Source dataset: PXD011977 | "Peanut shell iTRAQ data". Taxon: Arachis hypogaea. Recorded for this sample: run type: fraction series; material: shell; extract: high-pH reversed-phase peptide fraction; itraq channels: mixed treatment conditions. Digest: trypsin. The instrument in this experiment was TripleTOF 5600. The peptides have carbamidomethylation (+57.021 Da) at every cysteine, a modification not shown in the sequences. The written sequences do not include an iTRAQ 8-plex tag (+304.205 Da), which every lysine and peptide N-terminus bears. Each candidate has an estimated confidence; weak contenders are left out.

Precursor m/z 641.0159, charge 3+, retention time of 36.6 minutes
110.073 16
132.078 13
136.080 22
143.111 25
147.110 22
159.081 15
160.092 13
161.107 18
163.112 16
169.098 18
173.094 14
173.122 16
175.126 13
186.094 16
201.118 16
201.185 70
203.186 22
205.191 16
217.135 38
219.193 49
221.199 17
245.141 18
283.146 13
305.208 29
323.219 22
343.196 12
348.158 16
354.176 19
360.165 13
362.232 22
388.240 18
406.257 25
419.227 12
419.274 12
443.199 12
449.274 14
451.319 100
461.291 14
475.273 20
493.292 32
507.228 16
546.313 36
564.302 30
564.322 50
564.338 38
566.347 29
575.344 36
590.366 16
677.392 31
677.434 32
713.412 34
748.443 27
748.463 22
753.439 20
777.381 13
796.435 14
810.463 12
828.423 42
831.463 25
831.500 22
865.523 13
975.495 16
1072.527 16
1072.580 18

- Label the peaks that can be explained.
  y1 = 451.319, y2 = 566.347, y3 = 713.412, y5 = 975.495, y6 = 1072.580, b1 = 406.257, b2 = 493.292, b3 = 564.322, b5 = 748.443, b2-H2O = 475.273, b3-H2O = 546.313, b6-H2O = 831.500, internal-SALA = 343.196

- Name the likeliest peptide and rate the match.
  1. TSALATPFDFDK	very strong, 99%

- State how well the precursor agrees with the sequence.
  Calc. m/z 641.0224, error -10.2 ppm.

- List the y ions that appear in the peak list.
  y1, y2, y3, y5 and y6.